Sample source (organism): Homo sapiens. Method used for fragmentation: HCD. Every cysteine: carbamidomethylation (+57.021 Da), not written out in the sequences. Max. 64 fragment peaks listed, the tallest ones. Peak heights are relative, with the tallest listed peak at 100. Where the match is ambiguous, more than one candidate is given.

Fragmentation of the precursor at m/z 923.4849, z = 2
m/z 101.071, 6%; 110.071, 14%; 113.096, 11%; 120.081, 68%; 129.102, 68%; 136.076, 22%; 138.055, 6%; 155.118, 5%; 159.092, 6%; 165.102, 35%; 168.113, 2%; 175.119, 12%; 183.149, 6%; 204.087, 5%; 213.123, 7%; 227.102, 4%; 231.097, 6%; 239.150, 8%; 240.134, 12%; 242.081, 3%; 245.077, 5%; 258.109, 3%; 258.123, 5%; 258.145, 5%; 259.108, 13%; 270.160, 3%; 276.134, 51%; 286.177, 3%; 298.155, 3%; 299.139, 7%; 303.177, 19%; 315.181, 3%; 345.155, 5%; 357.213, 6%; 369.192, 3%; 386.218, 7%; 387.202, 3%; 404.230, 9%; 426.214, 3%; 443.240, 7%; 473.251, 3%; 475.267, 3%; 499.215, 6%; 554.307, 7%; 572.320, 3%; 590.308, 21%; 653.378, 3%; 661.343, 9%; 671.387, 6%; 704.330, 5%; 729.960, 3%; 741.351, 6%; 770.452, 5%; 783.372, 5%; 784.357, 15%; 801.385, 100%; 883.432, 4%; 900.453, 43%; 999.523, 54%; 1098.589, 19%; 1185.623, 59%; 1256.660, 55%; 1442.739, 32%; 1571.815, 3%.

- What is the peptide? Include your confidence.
  FQKWASVVVPSGQEQR [0.99]

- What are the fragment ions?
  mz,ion
801.385,y7
120.081,imm F
1185.623,y11
1256.660,y12
999.523,y9
276.134,b2
900.453,y8
1442.739,y13
590.308,b4
1098.589,y10
303.177,y2
784.357,y7-NH3
259.108,b2-NH3
175.119,y1
240.134,internal ASV-H2O
661.343,b5
404.230,b3
443.240,internal QKW
386.218,b3-H2O
159.092,imm W
499.215,internal PSGQE
357.213,internal ASVV
101.071,imm Q
345.155,internal WAS
783.372,y7-H2O
258.123,b2-H2O
258.145,internal ASV
704.330,y6
883.432,y8-NH3
315.181,internal KW
387.202,b3-NH3
286.177,internal SVV
258.109,internal QE
473.251,internal KWAS

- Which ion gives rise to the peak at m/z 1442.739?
  m/z 1442.739 is due to y13, that is, the last 13 residues (WASVVVPSGQEQR), charge 1+.

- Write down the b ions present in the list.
  b2, b3, b4 and b5.